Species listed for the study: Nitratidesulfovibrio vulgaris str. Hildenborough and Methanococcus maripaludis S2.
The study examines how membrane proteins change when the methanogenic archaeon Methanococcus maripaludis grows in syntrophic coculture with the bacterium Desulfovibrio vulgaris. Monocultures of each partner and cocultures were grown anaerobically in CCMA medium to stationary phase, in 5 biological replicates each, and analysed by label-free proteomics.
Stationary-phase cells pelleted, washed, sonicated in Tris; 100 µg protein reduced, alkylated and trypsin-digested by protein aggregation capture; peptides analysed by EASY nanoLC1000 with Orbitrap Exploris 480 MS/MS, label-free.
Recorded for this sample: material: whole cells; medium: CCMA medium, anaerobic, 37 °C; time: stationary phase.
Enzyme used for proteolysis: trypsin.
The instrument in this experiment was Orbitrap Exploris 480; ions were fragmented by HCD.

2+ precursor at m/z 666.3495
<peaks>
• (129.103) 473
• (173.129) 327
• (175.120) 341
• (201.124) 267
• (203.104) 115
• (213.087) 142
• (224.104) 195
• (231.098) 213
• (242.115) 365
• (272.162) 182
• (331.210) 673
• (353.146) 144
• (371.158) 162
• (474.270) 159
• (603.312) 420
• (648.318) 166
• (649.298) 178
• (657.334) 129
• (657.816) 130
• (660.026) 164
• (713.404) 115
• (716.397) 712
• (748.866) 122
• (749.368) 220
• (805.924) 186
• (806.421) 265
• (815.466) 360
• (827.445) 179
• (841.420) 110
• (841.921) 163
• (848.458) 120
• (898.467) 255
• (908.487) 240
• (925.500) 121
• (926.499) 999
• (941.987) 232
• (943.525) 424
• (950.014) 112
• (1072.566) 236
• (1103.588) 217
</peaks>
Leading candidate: GTTEQVIEEVAR - 75%
What each peak is: {"175.120": "y(1)", "203.104": "TT internal", "213.087": "TE-H2O internal", "231.098": "TE internal", "242.115": "b(3)-H2O", "371.158": "b(4)-H2O", "474.270": "y(4)", "603.312": "y(5)", "716.397": "y(6)", "815.466": "y(7)", "926.499": "y(8)-NH3", "943.525": "y(8)", "1072.566": "y(9)"}